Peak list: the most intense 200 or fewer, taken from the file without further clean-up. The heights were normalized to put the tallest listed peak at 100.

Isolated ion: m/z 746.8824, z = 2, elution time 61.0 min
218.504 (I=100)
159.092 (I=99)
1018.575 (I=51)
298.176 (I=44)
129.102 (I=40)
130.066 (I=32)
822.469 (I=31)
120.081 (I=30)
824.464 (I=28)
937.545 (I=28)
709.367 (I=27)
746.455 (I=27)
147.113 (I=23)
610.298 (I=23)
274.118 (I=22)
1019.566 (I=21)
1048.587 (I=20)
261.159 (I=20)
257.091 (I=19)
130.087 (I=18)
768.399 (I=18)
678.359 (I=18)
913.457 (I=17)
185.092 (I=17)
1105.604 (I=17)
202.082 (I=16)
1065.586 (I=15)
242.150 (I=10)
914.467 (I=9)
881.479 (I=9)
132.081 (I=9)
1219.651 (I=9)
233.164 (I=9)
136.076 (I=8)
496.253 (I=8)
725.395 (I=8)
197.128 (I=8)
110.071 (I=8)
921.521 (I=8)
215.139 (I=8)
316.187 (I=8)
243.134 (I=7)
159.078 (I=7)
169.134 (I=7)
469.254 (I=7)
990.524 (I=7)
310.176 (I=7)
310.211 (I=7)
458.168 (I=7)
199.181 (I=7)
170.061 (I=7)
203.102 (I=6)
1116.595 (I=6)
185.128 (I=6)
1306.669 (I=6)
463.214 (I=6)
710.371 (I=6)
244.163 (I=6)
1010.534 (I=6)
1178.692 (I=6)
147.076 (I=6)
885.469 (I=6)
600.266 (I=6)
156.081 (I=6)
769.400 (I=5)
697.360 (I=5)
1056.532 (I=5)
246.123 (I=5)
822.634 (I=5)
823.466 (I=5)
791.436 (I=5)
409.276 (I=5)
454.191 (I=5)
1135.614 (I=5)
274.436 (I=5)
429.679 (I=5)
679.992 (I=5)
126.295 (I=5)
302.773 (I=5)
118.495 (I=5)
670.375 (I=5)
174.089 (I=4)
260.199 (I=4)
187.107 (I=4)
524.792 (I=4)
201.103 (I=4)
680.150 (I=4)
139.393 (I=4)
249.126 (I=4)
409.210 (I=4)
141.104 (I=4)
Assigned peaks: 159.092 immonium W; 1018.575 y8; 129.102 y1-H2O; 709.367 y5; 147.113 y1; 610.298 y4; 274.118 b2; 130.087 y1-NH3; 1105.604 y9; 1219.651 y10; 136.076 immonium Y; 496.253 y3; 921.521 y7; 310.176 y2; 310.211 int. PVI; 458.168 b4-NH3; 1306.669 y11; 710.371 y5 isotope; 246.123 a2
Leading candidate: WSNSPVIVNWYK (0.99)
Molecular formula: C72H101N17O18 | Theoretical neutral mass: 1491.7510 Da | Cleavages seen: 10 of 11 | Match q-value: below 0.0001 | Protein: Terribly reduced optic lobes, isoform BD (trol, A0ACD4DAU3) | Taxon: Drosophila melanogaster | Neutral mass: 1491.750 Da | Stretches of unproven order: V6-I7
Further peaks fit a co-eluting peptide: TTLLQIVDNHVIK, charge 2, m/z 747.44; its peaks: 203.102 b2; 260.199 y2; 316.187 b3; 725.395 y6; 824.464 y7; 937.545 y8; 1135.614 b10; 1178.692 y10

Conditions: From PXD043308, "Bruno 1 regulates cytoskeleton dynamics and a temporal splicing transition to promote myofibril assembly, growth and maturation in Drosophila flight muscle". Taxon: Drosophila melanogaster. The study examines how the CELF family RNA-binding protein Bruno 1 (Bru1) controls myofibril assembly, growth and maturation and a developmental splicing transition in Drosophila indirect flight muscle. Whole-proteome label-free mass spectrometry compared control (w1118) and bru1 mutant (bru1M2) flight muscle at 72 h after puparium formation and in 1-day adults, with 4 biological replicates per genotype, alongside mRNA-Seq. Sample details: material: flight muscle. The proteins were cleaved with trypsin. The spectra come from Q Exactive HF, and fragmentation was by HCD.